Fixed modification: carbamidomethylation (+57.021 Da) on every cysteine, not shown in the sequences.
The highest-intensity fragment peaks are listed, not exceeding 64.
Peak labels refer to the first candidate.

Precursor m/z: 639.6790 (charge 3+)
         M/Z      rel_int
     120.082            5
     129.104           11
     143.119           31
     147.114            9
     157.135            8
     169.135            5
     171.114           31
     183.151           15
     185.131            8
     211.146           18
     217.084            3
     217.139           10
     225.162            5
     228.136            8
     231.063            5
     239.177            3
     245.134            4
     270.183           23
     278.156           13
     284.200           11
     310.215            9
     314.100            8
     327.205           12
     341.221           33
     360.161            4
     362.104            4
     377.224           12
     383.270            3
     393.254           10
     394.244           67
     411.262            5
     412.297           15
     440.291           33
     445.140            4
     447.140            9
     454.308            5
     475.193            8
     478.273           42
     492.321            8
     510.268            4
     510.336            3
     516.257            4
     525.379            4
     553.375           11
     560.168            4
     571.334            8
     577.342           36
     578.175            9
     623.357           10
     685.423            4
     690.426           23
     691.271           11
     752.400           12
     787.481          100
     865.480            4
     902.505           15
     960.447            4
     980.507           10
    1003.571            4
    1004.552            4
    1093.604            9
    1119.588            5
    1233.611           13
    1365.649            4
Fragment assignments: y1 +K = 147.114, y2 +M = 278.156, y3 +V = 377.224, y4 +T = 478.273, y5 +V = 577.342, y6 +L = 690.426, y7 +P = 787.481, y7^2 = 394.244, y8 +D = 902.505, y11 +DDT = 1233.611, b2 +AV = 171.114, b3 +I = 284.200, b4 +G = 341.221, b5 +V = 440.291, b6 +L = 553.375, y1-H2O = 129.104, a2 = 143.119, a5 = 412.297, a6 = 525.379, internal PL-CO = 183.151, internal PL = 211.146, internal DT = 217.084, internal LM-CO = 217.139, internal DD = 231.063, internal LM = 245.134, internal VIG = 270.183, internal PLV = 310.215, internal LMD = 360.161, internal MDD = 362.104, internal IGVL = 383.270, internal PLVT = 411.262, internal DDTD = 447.140, internal LMDD = 475.193, internal PLVTV = 510.336
Call: AVIGVLMDDTDPLVTVMK 0.99
Mods: none
Formula: C84H145N19O27S2
Mass error: +8.0 ppm
Matched intensity: 76%
Cleavages seen: 14 of 17
Precursor neutral mass: 1916.015 Da
Order taken from the database: A1-V2, D8-T10

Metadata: organism=Homo sapiens. The fragments were produced by HCD.